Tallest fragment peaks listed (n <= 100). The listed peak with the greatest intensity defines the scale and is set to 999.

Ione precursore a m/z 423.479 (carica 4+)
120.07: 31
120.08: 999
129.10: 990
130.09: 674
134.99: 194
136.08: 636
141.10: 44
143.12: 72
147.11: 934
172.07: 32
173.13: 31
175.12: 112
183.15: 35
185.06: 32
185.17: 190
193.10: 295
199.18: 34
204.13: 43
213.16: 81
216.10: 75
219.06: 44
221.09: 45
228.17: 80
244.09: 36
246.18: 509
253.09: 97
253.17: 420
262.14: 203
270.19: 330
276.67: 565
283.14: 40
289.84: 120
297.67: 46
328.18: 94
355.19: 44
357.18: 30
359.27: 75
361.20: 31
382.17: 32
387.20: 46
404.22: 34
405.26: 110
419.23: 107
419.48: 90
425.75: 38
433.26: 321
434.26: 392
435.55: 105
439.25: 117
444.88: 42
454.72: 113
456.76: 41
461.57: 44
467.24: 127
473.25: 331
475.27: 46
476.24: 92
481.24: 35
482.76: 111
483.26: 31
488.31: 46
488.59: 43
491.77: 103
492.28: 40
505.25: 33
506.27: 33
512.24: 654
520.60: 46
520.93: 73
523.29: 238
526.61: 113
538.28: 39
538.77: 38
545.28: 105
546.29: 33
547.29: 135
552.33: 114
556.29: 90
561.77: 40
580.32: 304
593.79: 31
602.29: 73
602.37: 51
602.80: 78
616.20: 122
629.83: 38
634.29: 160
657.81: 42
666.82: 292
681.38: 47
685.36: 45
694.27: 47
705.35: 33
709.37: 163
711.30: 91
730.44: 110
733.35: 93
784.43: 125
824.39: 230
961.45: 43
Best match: LRYFEDHKNEIVK (high, 99%)
Formula: C77H119N21O22 | Calculated mass: 1689.8839 Da | Intensity explained: 66% | Backbone bonds with an ion: 12 of 12 | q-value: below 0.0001
Peak annotations:
120.08	F immonium
129.10	y1-H2O
130.09	y1-NH3
136.08	Y immonium
147.11	y1
185.17	internal-IV-CO
213.16	internal-IV
216.10	internal-NE-CO
228.17	y2-H2O
244.09	internal-NE
246.18	y2
253.09	internal-DH
253.17	b2-NH3
270.19	b2
289.84	y7^3+
328.18	y8^3+
355.19	b5^2+
357.18	internal-NEI
359.27	y3
405.26	a3
419.23	parent-NH3^4+
419.48	parent-NH3^4+ 13C
425.75	y7-NH3^2+
433.26	b3
434.26	y7^2+
444.88	b10^3+
467.24	internal-RYF
481.24	b7^2+
482.76	y8-H2O^2+
483.26	y8-NH3^2+
488.31	y4
491.77	y8^2+
526.61	y12^3+
545.28	b8^2+
547.29	y9-H2O^2+
552.33	a4
556.29	y9^2+
580.32	b4
593.79	b9-NH3^2+
629.83	y10^2+
657.81	b10-H2O^2+
666.82	b10^2+
681.38	a5
709.37	b5
730.44	y6
824.39	b6
961.45	b7

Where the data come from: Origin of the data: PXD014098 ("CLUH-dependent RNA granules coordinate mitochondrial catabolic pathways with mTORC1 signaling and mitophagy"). Species: Mus musculus. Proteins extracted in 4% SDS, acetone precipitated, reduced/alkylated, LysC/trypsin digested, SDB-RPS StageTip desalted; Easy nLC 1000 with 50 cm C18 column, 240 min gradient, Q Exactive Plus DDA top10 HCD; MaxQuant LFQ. Recorded for this sample: material: primary hepatocytes; genotype: liver-specific Cluh knockout. Protease used: trypsin. Precursors were fragmented using HCD.